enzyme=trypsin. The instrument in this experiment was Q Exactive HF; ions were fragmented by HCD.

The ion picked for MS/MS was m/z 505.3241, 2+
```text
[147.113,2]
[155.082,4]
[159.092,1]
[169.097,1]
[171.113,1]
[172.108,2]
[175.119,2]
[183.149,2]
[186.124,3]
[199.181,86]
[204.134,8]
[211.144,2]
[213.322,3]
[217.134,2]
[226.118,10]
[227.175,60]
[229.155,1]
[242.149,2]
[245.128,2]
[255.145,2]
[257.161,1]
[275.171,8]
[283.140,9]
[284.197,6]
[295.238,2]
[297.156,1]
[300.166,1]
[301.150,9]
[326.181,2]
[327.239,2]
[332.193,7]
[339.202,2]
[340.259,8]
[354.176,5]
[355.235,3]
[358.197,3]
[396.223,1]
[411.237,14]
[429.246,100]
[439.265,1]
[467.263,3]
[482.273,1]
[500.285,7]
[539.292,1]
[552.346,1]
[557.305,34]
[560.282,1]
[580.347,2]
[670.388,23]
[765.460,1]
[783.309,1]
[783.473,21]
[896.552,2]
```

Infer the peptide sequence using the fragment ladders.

At charge 2+, a precursor m/z of 505.3241 gives a neutral mass of 1008.634 Da.

With water plus a proton (19.018) as the starting point, the y ladder from the C-terminus reads:
y1 147.113: +128.095 = K
y2 204.134: +57.021 = G
y4 429.246: +225.112 = a gap consistent with P + Q
y5 557.305: +128.059 = Q
y6 670.388: +113.083 = L/I
y7 783.473: +113.085 = L/I
y8 896.552: +113.079 = L/I
From the last y ion to the intact peptide (MH+): 113.09 = L/I

b series, reading in from the N-terminus, initial value a proton (1.007):
b2 227.175: +226.168 = maybe L/I + L/I
b3 340.259: +113.084 = L/I

The steps fix LLLLQ(225.112 Da)GK, where a mass stands for residues that they leave open. I and L are not distinguished.

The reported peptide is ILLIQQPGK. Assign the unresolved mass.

225.112: QP, 225.111 by calculation
Calculated mass 1008.633 Da; observed 1008.634 Da.

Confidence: very likely
Peak assignments: 147.11 (y1), 155.08 (int. PG), 186.12 (y2-H2O), 199.18 (a2), 204.13 (y2), 226.12 (int. QP), 227.18 (b2), 242.15 (int. IQ), 283.14 (int. QPG), 340.26 (b3), 354.18 (int. QQP), 355.24 (int. LIQ), 411.24 (y4-H2O), 429.25 (y4), 467.26 (int. IQQP), 557.31 (y5), 670.39 (y6), 783.47 (y7), 896.55 (y8)